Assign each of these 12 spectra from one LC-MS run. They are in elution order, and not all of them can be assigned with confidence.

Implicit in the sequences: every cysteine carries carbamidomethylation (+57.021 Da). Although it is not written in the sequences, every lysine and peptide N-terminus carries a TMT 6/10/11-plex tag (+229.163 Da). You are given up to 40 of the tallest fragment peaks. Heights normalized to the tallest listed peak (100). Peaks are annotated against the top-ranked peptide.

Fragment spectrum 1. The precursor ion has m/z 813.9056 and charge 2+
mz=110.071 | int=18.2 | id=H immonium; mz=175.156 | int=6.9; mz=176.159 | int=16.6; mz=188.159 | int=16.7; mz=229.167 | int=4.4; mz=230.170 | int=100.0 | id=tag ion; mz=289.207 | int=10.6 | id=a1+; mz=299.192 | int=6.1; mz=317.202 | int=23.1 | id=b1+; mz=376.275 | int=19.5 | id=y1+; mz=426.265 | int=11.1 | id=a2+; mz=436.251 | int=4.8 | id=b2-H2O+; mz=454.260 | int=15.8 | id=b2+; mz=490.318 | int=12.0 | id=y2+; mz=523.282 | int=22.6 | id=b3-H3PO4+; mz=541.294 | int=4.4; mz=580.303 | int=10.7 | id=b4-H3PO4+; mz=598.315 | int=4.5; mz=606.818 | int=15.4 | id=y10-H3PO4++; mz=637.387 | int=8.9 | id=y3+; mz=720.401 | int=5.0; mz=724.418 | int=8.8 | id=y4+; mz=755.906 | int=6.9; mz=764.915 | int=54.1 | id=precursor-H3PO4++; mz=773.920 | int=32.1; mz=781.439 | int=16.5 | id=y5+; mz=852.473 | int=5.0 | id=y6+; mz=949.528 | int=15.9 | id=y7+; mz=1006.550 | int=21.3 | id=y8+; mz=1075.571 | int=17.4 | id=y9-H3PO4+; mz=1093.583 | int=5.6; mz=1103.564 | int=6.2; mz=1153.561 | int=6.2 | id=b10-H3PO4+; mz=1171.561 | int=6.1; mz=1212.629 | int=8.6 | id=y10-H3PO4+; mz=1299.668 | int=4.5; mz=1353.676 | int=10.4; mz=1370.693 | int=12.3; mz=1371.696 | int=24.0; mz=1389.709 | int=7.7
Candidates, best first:
1. SHS[Phospho]GPAGSFNK	very strong

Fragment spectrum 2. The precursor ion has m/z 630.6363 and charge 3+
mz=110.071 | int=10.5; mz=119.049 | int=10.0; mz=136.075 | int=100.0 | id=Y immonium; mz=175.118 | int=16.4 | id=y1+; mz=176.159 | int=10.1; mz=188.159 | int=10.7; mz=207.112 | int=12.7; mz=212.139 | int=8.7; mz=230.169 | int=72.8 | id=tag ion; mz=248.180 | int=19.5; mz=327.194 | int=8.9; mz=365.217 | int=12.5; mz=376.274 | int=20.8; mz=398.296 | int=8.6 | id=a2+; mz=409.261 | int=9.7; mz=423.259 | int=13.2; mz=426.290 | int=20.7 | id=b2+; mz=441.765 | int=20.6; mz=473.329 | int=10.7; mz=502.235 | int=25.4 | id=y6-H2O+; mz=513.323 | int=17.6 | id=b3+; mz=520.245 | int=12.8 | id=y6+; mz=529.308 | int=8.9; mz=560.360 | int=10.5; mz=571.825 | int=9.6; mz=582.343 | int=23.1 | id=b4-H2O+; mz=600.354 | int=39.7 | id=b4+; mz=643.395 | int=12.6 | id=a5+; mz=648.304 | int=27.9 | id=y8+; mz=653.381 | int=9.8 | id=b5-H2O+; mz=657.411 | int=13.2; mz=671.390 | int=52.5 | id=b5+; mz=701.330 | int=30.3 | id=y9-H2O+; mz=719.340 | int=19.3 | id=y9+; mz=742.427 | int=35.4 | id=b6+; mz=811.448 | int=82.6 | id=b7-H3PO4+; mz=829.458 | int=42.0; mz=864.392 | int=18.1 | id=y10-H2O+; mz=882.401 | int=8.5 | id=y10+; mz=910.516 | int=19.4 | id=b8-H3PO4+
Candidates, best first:
1. PVSSAAS[Phospho]VYAGAGGSGSR	strong

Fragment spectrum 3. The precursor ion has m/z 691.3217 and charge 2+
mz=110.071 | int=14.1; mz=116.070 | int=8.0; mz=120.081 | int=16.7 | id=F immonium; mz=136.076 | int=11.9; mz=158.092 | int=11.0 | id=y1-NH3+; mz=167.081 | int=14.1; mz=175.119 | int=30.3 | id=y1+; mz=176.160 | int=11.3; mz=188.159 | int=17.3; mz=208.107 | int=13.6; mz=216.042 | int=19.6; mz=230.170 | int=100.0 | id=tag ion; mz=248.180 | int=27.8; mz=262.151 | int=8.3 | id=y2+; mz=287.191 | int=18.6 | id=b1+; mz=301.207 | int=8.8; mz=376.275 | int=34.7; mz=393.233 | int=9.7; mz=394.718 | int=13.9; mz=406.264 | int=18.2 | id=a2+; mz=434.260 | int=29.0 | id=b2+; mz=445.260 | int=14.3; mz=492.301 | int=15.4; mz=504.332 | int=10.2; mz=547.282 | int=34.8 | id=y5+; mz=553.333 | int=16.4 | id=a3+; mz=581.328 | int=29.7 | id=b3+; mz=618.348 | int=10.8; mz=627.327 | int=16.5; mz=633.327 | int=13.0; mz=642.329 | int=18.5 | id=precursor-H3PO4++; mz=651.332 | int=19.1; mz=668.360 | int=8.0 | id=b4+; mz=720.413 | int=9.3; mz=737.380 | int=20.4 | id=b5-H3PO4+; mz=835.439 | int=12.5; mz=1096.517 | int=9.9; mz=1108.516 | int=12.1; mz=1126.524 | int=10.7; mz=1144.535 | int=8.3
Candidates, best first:
1. GFFSS[Phospho]PSTSR	very strong

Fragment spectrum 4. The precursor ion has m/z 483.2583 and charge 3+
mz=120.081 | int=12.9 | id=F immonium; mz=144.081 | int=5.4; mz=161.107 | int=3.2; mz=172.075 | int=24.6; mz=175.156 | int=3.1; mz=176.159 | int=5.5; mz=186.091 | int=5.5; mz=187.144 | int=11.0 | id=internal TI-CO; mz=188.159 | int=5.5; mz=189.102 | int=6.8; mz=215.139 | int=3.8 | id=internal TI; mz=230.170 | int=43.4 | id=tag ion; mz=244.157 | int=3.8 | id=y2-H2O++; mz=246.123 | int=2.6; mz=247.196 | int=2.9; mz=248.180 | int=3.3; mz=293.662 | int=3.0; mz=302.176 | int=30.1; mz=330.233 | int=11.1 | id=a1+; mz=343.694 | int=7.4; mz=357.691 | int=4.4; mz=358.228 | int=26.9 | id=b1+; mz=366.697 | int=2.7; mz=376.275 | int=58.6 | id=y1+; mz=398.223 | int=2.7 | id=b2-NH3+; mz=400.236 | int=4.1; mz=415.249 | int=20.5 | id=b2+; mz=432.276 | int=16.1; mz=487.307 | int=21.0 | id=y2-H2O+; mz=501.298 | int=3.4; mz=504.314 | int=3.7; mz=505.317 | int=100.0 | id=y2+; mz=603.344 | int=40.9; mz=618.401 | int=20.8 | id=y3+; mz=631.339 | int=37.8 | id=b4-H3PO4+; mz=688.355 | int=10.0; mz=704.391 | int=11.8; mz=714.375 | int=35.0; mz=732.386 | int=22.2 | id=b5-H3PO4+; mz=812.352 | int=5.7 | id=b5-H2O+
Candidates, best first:
1. QGS[Phospho]FTIEK	very strong

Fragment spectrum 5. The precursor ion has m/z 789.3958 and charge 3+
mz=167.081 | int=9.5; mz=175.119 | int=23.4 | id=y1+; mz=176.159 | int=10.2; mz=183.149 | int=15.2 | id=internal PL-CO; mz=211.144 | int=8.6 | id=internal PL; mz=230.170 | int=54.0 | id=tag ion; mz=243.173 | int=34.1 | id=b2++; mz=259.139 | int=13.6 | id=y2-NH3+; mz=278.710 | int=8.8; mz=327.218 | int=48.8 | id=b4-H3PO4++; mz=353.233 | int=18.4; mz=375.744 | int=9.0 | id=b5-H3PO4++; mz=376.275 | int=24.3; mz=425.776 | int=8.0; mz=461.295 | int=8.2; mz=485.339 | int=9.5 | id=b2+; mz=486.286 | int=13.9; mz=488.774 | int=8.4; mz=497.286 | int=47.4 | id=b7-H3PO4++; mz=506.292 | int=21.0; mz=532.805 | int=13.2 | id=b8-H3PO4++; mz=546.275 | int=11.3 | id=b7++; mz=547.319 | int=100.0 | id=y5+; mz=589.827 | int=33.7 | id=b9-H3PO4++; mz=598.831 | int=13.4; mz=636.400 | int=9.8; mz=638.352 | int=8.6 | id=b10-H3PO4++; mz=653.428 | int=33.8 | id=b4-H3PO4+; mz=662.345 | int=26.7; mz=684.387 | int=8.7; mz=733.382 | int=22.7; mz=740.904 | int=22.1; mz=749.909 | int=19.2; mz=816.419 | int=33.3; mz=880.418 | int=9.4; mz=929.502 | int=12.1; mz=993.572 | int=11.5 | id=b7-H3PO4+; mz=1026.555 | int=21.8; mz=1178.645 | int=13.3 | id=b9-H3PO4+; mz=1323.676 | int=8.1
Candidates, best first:
1. VRVS[Phospho]PQDANPLM[Oxidation]ANGTLTR at M+1	weak

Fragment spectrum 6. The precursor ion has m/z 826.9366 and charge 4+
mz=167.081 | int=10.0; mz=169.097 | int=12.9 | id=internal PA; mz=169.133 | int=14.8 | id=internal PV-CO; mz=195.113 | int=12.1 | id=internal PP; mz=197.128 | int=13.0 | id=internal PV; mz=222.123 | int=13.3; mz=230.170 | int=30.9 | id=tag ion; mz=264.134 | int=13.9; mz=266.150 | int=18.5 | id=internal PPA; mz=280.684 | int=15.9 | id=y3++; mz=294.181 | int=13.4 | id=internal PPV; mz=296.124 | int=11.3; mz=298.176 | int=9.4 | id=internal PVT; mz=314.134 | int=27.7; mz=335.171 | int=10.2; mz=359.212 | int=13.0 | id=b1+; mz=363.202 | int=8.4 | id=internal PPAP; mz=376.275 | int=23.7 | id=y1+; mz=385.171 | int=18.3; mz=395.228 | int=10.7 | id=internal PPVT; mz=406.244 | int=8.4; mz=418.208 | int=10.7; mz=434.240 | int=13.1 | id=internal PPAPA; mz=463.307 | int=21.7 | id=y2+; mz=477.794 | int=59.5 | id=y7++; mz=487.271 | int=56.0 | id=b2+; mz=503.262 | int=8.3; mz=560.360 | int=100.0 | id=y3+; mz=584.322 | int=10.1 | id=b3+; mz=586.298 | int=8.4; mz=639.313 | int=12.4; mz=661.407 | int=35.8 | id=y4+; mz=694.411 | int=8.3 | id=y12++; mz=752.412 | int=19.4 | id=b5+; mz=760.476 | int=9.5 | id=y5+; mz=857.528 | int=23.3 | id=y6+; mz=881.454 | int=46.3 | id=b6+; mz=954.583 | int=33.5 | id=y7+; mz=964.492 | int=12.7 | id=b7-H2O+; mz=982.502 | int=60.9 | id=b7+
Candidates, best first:
1. EQPPAETPT[Phospho]DAAVLTSPPAPAPPVTPSK	weak
2. EQPPAETPTDAAVLTS[Phospho]PPAPAPPVTPSK	very weak
3. EQPPAETPTDAAVLT[Phospho]SPPAPAPPVTPSK	very weak
Too few site-determining ions to place the modification firmly.

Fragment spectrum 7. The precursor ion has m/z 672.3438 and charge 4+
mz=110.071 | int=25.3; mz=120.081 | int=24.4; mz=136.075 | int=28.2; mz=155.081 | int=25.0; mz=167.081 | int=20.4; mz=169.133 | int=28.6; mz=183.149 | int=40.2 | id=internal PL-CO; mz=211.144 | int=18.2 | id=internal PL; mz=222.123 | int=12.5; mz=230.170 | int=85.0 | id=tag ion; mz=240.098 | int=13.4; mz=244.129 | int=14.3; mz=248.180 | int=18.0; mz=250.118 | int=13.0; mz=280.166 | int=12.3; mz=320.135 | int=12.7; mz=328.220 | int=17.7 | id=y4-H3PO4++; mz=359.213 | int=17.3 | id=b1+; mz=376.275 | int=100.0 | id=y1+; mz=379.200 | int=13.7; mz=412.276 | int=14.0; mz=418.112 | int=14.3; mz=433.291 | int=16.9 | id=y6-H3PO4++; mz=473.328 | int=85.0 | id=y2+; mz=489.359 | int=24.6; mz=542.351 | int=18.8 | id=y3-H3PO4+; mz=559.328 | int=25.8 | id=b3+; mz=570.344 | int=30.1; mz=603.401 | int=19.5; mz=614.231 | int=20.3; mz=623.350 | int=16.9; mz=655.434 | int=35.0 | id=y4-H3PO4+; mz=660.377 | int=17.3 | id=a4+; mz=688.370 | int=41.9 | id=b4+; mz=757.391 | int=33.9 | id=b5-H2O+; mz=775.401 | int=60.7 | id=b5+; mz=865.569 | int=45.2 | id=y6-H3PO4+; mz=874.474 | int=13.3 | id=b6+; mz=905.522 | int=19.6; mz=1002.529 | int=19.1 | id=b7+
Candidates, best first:
1. ELSESVQQQST[Phospho]PVPLIS[Phospho]PK at M+1	moderate
2. ELSESVQQQS[Phospho]TPVPLIS[Phospho]PK at M+1	very weak
Too few site-determining ions to place the modification firmly.

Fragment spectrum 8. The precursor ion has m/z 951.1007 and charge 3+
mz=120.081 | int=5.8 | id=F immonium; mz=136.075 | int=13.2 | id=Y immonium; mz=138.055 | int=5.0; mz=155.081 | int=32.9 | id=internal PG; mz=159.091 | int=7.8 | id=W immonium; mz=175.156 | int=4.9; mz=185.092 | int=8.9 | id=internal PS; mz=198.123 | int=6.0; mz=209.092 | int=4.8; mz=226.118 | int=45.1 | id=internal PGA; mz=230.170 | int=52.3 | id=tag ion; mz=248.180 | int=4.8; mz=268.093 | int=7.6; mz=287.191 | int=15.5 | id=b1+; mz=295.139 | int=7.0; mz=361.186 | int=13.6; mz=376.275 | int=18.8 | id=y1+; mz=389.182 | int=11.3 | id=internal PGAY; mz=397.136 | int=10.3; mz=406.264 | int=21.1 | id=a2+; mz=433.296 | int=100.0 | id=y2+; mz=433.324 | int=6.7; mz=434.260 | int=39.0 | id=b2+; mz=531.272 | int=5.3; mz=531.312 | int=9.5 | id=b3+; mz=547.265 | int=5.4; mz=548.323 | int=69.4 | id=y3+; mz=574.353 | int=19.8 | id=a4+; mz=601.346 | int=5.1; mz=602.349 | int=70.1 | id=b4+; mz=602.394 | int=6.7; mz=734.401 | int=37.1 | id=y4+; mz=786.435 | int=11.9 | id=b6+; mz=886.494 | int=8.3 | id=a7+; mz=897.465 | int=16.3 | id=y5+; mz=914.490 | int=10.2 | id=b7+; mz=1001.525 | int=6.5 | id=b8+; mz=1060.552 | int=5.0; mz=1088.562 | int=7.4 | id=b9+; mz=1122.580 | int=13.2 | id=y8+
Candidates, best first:
1. GFPAPSQSST[Phospho]SDEEPGAYWN[Deamidated]GK	strong

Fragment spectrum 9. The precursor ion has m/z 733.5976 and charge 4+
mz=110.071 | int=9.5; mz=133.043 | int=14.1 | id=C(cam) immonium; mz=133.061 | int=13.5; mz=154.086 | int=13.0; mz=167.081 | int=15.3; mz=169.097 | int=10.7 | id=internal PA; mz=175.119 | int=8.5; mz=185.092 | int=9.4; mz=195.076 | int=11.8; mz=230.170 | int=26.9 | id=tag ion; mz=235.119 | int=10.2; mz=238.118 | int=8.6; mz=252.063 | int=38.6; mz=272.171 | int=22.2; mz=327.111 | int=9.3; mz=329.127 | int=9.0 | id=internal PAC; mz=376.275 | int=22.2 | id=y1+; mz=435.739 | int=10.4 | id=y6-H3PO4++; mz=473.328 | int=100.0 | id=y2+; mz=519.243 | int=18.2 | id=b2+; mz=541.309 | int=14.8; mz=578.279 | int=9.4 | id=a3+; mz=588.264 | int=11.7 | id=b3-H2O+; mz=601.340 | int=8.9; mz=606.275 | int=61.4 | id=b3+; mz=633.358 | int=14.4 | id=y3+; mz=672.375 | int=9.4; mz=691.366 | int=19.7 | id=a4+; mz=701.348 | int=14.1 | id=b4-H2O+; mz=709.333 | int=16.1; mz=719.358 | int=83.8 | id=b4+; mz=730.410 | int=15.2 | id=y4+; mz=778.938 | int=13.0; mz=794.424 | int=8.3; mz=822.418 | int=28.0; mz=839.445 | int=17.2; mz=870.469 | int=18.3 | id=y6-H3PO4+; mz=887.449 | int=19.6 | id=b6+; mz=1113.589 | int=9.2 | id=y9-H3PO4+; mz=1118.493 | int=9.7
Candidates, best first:
1. CESIPACTTEELVSGVAS[Phospho]PCPK at M+1	strong

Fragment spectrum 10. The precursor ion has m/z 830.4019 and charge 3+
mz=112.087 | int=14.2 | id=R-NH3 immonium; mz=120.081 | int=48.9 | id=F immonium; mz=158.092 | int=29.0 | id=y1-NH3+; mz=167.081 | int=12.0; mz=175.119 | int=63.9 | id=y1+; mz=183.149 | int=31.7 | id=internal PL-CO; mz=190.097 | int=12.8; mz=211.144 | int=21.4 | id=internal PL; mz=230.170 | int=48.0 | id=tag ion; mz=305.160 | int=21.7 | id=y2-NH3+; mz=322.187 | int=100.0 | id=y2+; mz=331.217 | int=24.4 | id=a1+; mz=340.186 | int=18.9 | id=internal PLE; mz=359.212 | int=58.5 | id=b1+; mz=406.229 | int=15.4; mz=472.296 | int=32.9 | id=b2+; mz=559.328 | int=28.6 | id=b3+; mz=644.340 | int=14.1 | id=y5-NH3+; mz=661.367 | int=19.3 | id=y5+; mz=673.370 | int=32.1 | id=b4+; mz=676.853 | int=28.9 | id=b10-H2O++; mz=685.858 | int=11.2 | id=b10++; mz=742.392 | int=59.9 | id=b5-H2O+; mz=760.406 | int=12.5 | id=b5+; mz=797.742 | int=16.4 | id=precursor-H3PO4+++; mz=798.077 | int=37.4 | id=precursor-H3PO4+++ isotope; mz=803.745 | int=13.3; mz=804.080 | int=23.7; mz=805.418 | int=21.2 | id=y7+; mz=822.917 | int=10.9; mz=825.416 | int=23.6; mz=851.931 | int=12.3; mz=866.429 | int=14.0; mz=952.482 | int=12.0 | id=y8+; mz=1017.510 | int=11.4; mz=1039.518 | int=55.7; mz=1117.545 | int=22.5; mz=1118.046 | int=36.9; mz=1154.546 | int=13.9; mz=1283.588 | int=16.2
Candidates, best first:
1. ELSNSPLREN[Deamidated]S[Phospho]FGSPLEFR	weak
2. ELSNS[Phospho]PLRENSFGSPLEFR at M+1	very weak

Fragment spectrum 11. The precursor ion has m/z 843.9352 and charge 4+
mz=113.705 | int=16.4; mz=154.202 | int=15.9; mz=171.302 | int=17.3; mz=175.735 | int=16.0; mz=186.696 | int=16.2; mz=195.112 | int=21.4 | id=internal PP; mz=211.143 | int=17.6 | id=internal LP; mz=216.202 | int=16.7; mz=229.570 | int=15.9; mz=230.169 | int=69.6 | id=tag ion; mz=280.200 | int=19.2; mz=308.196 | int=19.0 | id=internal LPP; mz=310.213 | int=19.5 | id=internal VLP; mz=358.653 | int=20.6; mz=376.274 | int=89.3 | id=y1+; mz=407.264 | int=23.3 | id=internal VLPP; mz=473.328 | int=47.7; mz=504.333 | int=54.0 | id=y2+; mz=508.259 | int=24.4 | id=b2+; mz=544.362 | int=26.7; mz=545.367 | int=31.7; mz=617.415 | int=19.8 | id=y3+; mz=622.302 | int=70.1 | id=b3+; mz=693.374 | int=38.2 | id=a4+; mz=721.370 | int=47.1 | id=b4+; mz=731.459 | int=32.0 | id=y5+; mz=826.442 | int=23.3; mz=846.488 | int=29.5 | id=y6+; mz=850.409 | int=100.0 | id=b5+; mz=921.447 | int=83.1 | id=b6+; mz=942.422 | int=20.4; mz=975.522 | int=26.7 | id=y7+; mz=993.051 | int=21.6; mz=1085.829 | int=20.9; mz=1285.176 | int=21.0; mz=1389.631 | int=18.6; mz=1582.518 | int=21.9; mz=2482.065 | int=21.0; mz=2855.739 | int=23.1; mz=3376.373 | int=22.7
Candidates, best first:
1. DYNVEAPPPS[Phospho]SPSVLPPLVEEN[Deamidated]GGLQK	strong

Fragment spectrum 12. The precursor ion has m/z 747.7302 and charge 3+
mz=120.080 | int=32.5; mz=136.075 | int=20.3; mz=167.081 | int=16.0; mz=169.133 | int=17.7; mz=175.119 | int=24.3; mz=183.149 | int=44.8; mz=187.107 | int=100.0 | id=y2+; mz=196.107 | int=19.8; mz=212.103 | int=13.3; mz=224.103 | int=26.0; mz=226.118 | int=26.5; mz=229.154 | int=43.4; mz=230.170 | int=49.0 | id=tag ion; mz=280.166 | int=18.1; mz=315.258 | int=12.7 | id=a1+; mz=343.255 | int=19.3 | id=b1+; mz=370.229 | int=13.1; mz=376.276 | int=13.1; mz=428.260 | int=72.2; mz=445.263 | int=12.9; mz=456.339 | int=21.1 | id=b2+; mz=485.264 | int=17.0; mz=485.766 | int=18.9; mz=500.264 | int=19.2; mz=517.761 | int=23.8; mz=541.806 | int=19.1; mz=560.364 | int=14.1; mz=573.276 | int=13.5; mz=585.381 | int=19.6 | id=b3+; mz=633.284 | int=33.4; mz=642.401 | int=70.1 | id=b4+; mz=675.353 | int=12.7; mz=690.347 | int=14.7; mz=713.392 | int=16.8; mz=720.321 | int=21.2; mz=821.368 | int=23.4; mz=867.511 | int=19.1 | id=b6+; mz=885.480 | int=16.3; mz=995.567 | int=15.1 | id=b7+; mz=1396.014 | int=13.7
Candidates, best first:
1. ILEGPQQSLSGS[Phospho]PLQPIPA	moderate
2. ILEGPQQSLS[Phospho]GSPLQPIPA	very weak
Too few site-determining ions to place the modification firmly.

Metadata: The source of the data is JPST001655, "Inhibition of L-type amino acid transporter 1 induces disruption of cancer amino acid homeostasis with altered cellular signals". The biological source of the sample is Homo sapiens. Sample conditions: material: biliary tract cancer cells; strain: KKU-213; time: 30 min; extract: Fe(III)-IMAC phosphopeptide enrichment. The enzyme used for digestion was trypsin. Instrument used: Q Exactive.